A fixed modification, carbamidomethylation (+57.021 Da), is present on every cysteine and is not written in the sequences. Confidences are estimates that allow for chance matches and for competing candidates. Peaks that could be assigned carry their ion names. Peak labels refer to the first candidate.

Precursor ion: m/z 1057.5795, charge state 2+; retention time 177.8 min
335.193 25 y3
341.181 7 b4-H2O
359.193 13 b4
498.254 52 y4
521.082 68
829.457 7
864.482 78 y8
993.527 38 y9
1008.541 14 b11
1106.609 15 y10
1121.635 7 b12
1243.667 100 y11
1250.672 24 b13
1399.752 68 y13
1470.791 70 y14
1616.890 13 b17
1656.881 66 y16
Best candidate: GTSLVSVAGVHIEPLGVYSTK (almost certain)
Modified residues: none
Molecular formula: C95H156N24O30
Error: +1.2 ppm
Share of listed intensity explained: 89%
Cleavages seen: 10 of 20
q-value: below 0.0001
Observed mass: 2113.144 Da
Stretches of unproven order: G1-L4, S6-V7, G9-V10, P14-V17, S19-K21

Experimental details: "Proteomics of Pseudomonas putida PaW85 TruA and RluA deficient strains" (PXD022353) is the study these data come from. Species of origin: Pseudomonas putida KT2440. Sample conditions: strain: PaW85 (KT2440 isogenic); material: whole cells; genotype: wild type; medium: M9 glucose + casamino acids; time: mid-log phase. Digestion was done with trypsin. Source instrument: LTQ Orbitrap XL.